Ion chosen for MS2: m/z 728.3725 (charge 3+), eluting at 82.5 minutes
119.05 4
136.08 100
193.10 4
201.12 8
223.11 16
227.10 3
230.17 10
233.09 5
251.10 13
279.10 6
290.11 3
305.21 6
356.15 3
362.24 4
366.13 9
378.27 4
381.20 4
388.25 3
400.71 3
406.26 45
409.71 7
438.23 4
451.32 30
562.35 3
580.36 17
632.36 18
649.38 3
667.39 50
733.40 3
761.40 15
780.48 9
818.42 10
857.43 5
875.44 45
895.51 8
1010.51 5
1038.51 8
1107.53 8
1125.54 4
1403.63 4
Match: (+304.21)-TPEEGGYSYDISEK(+304.21) (confident)
Monoisotopic mass: 2182.0927 Da
Mass error: +1.4 ppm
Explained intensity: 91%
Bonds covered: 12 of 13
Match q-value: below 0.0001
Protein: Microtubule-associated protein 1B (MAP1B, P46821)
Taxon: Homo sapiens
Precursor neutral mass: 2182.096 Da
Order taken from the database: P2-E3
Peak labels:
136.08 → Y immonium
667.39 → y3
875.44 → b6
406.26 → b1
451.32 → y1
632.36 → b3
580.36 → y2
223.11 → YS-CO internal
761.40 → b4
251.10 → YS internal
818.42 → b5
366.13 → SYD internal
780.48 → y4
1107.53 → b8-H2O
895.51 → y5
1038.51 → b7
201.12 → IS internal
305.21 → whole tag
279.10 → YD internal
1010.51 → a7
233.09 → YS-H2O internal
857.43 → b6-H2O
1125.54 → b8
1403.63 → b10
378.27 → a1
562.35 → y2-H2O
649.38 → y3-H2O
356.15 → PEE internal
227.10 → PE internal
733.40 → a4

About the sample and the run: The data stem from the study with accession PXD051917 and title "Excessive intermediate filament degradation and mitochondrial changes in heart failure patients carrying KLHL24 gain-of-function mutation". Taxonomy: Homo sapiens. Cardiomyocytes were lysed in SDS, reduced, alkylated, digested with trypsin, labelled with TMTpro, pooled and split into 20 high-pH fractions. FFPE heart tissue was digested label-free. Both were run on nanoLC C18 with Orbitrap Exploris 480 DDA. enzyme=trypsin. Setup: Orbitrap Exploris 480, HCD.